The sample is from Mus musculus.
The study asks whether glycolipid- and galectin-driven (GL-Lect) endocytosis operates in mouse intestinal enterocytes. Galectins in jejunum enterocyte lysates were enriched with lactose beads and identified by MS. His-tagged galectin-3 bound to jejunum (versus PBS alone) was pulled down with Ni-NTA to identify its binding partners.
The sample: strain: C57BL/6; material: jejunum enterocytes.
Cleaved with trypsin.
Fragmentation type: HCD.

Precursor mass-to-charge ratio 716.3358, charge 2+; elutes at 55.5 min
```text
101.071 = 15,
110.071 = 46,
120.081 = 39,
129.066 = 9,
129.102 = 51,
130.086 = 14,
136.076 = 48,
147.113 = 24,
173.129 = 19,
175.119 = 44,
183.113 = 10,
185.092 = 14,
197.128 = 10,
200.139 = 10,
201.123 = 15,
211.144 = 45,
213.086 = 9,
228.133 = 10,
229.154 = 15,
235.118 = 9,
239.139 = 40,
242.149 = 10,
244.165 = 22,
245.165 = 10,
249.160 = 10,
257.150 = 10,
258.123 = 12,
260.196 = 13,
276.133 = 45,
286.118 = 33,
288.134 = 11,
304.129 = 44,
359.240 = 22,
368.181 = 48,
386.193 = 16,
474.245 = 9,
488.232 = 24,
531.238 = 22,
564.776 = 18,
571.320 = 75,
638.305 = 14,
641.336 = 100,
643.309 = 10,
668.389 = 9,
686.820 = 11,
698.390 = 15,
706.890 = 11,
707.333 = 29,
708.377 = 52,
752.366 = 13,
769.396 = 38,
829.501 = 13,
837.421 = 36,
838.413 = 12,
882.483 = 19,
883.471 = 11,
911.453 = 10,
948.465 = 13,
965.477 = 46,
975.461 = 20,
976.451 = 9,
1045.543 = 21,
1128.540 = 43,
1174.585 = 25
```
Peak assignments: 175.119 y1 +R, 359.240 y3 +LA, 571.320 y5 +PD, 708.377 y6 +H, 837.421 y7 +E, 965.477 y8 +Q, 1128.540 y9 +Y, 564.776 y9++, 638.305 y10++ +F, 304.129 b2 +[Acetyl]-NF, 286.118 b2-H2O, 129.066 a1, 276.133 a2, 707.333 precursor-H2O++, 185.092 int. PD-CO, 213.086 int. PD, 235.118 int. HP, 101.071 Q immonium, 110.071 H immonium, 120.081 F immonium, 136.076 Y immonium
ID: [Acetyl]-NFYQEHPDLAR
Certainty: likely, 75%
Could also be: none found
Neutral mass: 1430.657 Da